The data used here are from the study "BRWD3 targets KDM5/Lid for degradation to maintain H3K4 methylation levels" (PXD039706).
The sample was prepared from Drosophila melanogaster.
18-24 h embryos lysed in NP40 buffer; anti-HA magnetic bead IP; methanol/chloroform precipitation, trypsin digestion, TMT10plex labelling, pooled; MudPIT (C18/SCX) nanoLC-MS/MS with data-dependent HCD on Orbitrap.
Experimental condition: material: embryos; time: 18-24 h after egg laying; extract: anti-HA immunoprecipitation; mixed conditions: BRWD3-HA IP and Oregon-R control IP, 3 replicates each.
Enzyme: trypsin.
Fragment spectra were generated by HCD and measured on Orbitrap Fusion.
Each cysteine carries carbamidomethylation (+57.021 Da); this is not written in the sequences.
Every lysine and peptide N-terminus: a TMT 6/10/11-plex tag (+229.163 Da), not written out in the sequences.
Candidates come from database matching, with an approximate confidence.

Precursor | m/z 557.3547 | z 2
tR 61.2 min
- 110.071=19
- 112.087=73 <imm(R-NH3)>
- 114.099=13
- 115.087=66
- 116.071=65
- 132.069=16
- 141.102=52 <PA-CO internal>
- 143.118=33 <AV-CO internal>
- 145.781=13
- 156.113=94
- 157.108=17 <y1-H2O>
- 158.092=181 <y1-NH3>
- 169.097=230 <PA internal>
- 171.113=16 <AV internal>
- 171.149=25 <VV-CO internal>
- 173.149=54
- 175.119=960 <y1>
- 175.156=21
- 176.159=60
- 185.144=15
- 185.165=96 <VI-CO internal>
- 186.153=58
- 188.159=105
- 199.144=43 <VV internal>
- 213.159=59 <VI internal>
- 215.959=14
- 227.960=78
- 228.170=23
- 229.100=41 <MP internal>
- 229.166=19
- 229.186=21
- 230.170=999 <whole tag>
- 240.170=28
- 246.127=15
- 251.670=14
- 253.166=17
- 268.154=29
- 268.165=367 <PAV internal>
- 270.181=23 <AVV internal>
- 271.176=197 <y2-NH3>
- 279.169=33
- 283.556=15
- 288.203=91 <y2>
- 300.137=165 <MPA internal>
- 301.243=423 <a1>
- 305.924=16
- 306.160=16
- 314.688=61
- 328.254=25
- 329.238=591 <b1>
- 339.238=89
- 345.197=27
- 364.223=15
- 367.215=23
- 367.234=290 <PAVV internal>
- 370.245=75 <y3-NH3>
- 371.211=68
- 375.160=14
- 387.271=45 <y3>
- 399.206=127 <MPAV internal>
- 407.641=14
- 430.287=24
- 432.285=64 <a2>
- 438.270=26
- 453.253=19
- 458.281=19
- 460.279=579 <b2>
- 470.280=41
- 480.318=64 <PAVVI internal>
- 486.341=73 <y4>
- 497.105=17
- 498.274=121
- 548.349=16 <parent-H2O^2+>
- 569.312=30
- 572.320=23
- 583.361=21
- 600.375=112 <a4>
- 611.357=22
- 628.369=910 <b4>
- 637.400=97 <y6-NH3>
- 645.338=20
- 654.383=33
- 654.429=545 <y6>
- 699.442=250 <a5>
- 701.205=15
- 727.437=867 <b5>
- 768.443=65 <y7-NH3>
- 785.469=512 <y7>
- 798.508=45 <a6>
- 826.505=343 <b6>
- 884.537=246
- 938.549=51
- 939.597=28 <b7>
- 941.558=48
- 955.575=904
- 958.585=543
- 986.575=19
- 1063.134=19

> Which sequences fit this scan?
* VMPAVVIR (very strong)

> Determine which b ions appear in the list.
b1, b2, b4, b5, b6 and b7.